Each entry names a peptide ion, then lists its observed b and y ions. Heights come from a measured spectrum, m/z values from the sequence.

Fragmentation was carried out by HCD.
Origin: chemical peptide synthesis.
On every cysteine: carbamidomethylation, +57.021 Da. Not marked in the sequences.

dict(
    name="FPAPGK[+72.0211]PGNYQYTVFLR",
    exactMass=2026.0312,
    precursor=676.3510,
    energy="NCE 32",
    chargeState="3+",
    msms=[(175.119,71,"y1"),(245.128,31,"b2"),(288.203,13,"y2"),(316.166,21,"b3"),(335.682,6,"b6^2+"),(399.729,1,"y6^2+"),(412.719,18,"b8^2+"),(413.218,12,"b4"),(435.271,37,"y3"),(470.240,9,"b5"),(534.340,42,"y4"),(551.272,25,"b10^2+"),(635.388,65,"y5"),(670.356,84,"b6"),(679.349,10,"y11^2+"),(798.451,100,"y6"),(824.430,2,"b8"),(870.425,1,"b15^2+"),(926.509,34,"y7"),(938.473,44,"b9"),(1089.573,4,"y8"),(1101.536,13,"b10"),(1229.595,6,"b11")]
)

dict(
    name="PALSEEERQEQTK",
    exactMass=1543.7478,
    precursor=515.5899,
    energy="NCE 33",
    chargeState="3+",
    msms=[(147.113,28,"y1"),(169.097,50,"b2"),(248.160,22,"y2"),(282.181,9,"b3"),(376.219,5,"y3"),(459.736,6,"y7^2+"),(498.256,5,"b5"),(524.257,7,"y8^2+"),(588.778,7,"y9^2+"),(632.294,71,"y10^2+"),(688.836,97,"y11^2+"),(724.355,100,"y12^2+"),(918.464,5,"y7"),(1047.506,6,"y8"),(1263.581,10,"y10")]
)

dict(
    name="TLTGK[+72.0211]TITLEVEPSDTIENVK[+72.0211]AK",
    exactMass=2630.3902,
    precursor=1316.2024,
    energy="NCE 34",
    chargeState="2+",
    msms=[(147.113,6,"y1"),(215.139,15,"b2"),(218.150,7,"y2"),(316.187,14,"b3"),(418.266,50,"y3"),(517.334,16,"y4"),(573.324,25,"b5"),(631.377,36,"y5"),(674.372,15,"b6"),(760.420,24,"y6"),(787.456,6,"b7"),(873.504,8,"y7"),(888.504,7,"b8"),(974.552,20,"y8"),(1089.579,8,"y9"),(1273.663,100,"y11"),(1402.706,41,"y12"),(1501.774,24,"y13"),(1630.817,31,"y14"),(1743.901,12,"y15"),(1844.949,13,"y16")]
)

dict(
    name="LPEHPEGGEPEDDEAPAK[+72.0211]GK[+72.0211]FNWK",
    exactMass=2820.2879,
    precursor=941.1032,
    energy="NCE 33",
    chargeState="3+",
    msms=[(147.113,27,"y1"),(333.192,15,"y2"),(447.235,18,"y3"),(477.246,36,"b4"),(594.303,41,"y4"),(610.327,45,"y9^2+"),(851.441,63,"y6"),(946.427,77,"b9"),(1051.557,32,"y7"),(1122.594,43,"y8"),(1219.647,100,"y9")]
)

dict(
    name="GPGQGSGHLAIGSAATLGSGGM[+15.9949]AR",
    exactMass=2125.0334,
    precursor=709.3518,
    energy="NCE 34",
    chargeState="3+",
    msms=[(155.081,8,"b2"),(175.119,12,"y1"),(212.103,6,"b3"),(246.156,3,"y2"),(339.651,3,"b8^2+"),(340.162,8,"b4"),(382.690,2,"y8^2+"),(396.193,4,"b9^2+"),(397.183,1,"b5"),(431.712,10,"b10^2+"),(433.213,2,"y9^2+"),(450.213,5,"y4"),(488.254,5,"b11^2+"),(507.234,17,"y5"),(516.765,3,"b12^2+"),(560.281,9,"b13^2+"),(594.266,23,"y6"),(595.799,8,"b14^2+"),(631.318,5,"b15^2+"),(651.288,100,"y7"),(678.295,8,"b8"),(681.842,4,"b16^2+"),(764.372,29,"y8"),(791.379,7,"b9"),(862.417,19,"b10"),(865.420,24,"y9"),(867.432,3,"b21^2+"),(936.457,11,"y10"),(975.501,22,"b11"),(1007.494,5,"y11"),(1032.522,8,"b12"),(1094.526,3,"y12"),(1119.554,4,"b13"),(1151.547,6,"y13"),(1190.591,8,"b14"),(1261.628,8,"b15"),(1264.631,2,"y14"),(1335.669,2,"y15"),(1362.676,3,"b16")]
)

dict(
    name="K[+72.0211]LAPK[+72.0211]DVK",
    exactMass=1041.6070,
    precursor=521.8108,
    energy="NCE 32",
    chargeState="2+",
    msms=[(147.113,17,"y1"),(246.181,24,"y2"),(281.166,1,"y4^2+"),(314.207,33,"b2"),(329.692,2,"y5^2+"),(341.710,1,"b5^2+"),(361.208,11,"y3"),(365.211,3,"y6^2+"),(385.245,33,"b3"),(399.224,1,"b6^2+"),(561.324,13,"y4"),(658.377,65,"y5"),(682.413,1,"b5"),(729.414,100,"y6"),(797.440,2,"b6"),(842.498,28,"y7"),(896.509,1,"b7")]
)